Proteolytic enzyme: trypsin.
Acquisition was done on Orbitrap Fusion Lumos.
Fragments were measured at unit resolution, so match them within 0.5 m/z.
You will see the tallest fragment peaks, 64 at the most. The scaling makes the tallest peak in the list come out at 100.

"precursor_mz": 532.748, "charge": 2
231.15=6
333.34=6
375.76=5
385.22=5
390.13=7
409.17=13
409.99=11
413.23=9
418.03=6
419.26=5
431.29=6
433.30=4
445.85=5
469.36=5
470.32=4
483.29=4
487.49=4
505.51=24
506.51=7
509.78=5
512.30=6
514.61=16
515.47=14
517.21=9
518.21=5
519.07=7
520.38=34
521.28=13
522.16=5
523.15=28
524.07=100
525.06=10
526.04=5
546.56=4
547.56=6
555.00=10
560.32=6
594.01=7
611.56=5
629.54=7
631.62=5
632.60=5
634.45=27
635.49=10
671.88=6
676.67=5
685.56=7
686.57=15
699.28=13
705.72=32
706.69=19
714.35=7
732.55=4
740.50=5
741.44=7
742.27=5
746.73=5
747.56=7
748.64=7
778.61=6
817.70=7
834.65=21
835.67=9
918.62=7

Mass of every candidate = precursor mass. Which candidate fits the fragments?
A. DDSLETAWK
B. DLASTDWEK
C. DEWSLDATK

Answer: A
Matches among the b and y ions: 11 for A, 1 for B and 8 for C.

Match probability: 0.98
Explained peaks: 231.15: b2, 333.34: y2, 413.23: b4-H2O, 431.29: b4, 487.49: y4-H2O, 505.51: y4, 506.51: y4 isotope, 524.07: precursor-H2O++, 560.32: b5, 634.45: y5, 635.49: y5 isotope, 732.55: b7, 747.56: y6, 834.65: y7, 835.67: y7 isotope, 918.62: b8